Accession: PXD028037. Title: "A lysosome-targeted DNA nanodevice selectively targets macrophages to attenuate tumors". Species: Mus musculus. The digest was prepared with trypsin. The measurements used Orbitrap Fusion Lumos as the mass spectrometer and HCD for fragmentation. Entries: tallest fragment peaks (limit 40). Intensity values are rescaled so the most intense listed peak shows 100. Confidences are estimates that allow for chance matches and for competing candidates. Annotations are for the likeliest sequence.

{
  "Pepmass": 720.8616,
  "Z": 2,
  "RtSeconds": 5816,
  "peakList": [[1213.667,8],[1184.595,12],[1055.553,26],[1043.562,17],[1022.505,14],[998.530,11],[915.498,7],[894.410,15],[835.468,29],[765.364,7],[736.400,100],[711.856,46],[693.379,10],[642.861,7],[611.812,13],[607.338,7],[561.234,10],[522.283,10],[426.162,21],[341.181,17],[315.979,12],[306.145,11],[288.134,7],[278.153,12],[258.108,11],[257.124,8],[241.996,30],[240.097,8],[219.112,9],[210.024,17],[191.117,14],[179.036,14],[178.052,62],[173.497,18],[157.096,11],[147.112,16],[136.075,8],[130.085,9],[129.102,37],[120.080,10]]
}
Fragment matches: 736.400 = y6+, 835.468 = y7+, 998.530 = y8+, 1055.553 = y9+, 1184.595 = y10+, 257.124 = b3+, 240.097 = b3-NH3+, 426.162 = b5-NH3+, 711.856 = p-H2O++, 258.108 = int GAE, 136.075 = immonium Y
Interpretation: QGAEGYVPTSYLR
Posterior probability: 90%
Bond coverage: 5 of 12; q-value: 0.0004; Species: Mus musculus; Observed mass: 1439.709 Da; Residues the ladder does not order: Q1-A3, P8-R13
Probably mixed in: AFSLKEDQMLMK (2+, m/z 720.86): 147.112 = y1+, 219.112 = b2+, 278.153 = y2+, 306.145 = b3+, 765.364 = y6+, 894.410 = y7+, 1022.505 = y8+